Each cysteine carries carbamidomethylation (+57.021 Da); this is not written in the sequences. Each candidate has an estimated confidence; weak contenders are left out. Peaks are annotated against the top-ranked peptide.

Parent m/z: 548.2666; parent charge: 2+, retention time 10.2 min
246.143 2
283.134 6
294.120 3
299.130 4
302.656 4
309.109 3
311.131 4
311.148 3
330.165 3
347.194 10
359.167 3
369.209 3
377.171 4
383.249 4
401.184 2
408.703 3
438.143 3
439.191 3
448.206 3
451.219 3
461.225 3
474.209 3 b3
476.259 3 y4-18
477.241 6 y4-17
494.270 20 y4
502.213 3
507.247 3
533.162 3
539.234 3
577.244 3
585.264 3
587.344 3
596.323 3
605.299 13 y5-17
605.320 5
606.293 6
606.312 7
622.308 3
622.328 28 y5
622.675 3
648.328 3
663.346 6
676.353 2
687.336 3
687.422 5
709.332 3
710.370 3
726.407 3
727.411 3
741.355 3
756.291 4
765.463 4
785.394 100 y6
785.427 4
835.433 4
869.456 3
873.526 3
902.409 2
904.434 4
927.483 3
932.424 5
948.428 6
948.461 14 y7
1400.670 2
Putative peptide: FYYQFTAR
Match confidence: very strong
PTMs: none
Molecular formula: C54H70N12O13
Theoretical neutral mass: 1094.5185 Da
Precursor mass error: +0.1 ppm
Intensity explained: 48%
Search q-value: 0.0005
Protein: Zona pellucida-binding protein 1 (Zpbp, Q62522)
Location: 168-175
Measured neutral mass: 1094.519 Da
Stretches of unproven order: F5-R8

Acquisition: Origin (species): Mus musculus. Sample details: method: nanoLC-MS/MS, timsTOF Pro. The peptides result from digestion with trypsin.